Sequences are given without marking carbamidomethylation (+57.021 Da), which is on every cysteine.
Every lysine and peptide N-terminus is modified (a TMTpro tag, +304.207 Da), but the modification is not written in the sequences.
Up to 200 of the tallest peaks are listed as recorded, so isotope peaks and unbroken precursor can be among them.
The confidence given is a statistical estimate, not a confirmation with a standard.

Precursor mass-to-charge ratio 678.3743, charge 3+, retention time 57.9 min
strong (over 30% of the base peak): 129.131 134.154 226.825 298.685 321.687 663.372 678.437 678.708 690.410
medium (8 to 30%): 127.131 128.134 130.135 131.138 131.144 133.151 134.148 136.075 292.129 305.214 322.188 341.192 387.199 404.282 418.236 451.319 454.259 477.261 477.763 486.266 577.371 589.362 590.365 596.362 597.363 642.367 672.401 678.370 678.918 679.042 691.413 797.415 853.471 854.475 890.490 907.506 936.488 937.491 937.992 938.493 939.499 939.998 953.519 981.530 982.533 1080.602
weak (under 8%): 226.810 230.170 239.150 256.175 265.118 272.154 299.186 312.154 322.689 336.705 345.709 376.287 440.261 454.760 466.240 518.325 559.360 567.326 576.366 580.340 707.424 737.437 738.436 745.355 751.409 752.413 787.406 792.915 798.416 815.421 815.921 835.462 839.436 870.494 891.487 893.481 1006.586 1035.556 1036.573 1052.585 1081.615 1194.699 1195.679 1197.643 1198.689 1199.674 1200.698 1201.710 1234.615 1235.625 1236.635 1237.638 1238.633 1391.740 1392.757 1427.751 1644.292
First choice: VGGATYQVPVDVRPS(+27.99)R (strong)
Modified residues: formylation on S15
Molecular formula: C83[13C]7H146N24[15N]2O27
Share of listed intensity explained: 55%
Backbone bonds with an ion: 10 of 15
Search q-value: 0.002
From protein: Small ribosomal subunit protein uS7 (rpsG, Q6MJ12)
Position in protein: 81-96
Order not fixed by the main ion series: P9-D11, P14-R16
Fragment annotation: 127.13 (reporter); 128.13 (reporter); 129.13 (reporter); 130.14 (reporter); 131.14 (reporter); 131.14 (reporter); 133.15 (reporter); 134.15 (reporter); 134.15 (reporter); 136.08 (imm Y); 256.18 (internal VR); 265.12 (internal TY); 272.15 (y4^2); 292.13 (internal YQ); 305.21 (whole tag); 312.15 (internal PVD); 321.69 (y5^2); 322.19 (y5^2+i); 322.69 (y5^2+2i); 376.29 (a1); 387.20 (y3); 404.28 (b1); 477.26 (y8^2); 477.76 (y8^2+i); 518.33 (b3); 567.33 (internal PVDVR); 589.36 (b4); 590.37 (b4+i); 642.37 (y5); 672.40 (b5-H2O); 678.37 (precursor^3); 690.41 (b5); 691.41 (b5+i); 815.42 (y15^2); 815.92 (y15^2+i); 835.46 (b6-H2O); 839.44 (y7-NH3); 853.47 (b6); 854.48 (b6+i); 936.49 (y8-NH3); 937.49 (y8-NH3+i); 938.49 (y8-NH3+2i); 953.52 (y8); 981.53 (b7); 982.53 (b7+i); 1035.56 (y9-NH3); 1052.59 (y9); 1080.60 (b8); 1081.62 (b8+i); 1391.74 (b11)

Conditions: Proteins were cut into peptides with trypsin. The measurements were made on Orbitrap Fusion Lumos.